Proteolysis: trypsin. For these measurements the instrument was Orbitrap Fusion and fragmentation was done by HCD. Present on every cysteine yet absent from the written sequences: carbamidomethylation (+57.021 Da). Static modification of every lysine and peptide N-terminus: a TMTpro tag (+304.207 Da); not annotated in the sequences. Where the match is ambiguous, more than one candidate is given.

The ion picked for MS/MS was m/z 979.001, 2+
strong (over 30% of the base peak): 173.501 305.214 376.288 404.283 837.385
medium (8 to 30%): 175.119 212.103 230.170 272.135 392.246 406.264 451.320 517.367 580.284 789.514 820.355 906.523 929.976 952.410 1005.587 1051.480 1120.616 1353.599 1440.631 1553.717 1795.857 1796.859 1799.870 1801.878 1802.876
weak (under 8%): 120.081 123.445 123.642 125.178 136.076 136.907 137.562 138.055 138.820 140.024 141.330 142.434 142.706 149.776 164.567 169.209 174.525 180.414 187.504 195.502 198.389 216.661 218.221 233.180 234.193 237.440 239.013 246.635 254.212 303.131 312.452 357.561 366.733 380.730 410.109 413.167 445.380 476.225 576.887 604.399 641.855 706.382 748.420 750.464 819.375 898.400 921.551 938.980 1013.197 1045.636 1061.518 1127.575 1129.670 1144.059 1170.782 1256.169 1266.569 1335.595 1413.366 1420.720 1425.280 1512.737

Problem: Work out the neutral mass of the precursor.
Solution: The m/z less the proton mass (1.00728), all multiplied by 2, is 1955.987 Da.

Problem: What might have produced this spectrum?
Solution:
- VISSSQVDQESGFNR [99%]

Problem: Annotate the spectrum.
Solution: 120.081 = immonium F, 175.119 = y1, 272.135 = y2-NH3, 303.131 = internal SSQ, 305.214 = cleaved tag, 376.288 = a1, 404.283 = b1, 476.225 = y4-NH3, 517.367 = b2, 580.284 = y5, 604.399 = b3, 819.375 = y7-H2O, 820.355 = y7-NH3, 837.385 = y7, 906.523 = b6, 952.410 = y8, 1005.587 = b7, 1051.480 = y9, 1120.616 = b8, 1266.569 = y11, 1335.595 = y12-H2O, 1353.599 = y12, 1440.631 = y13, 1553.717 = y14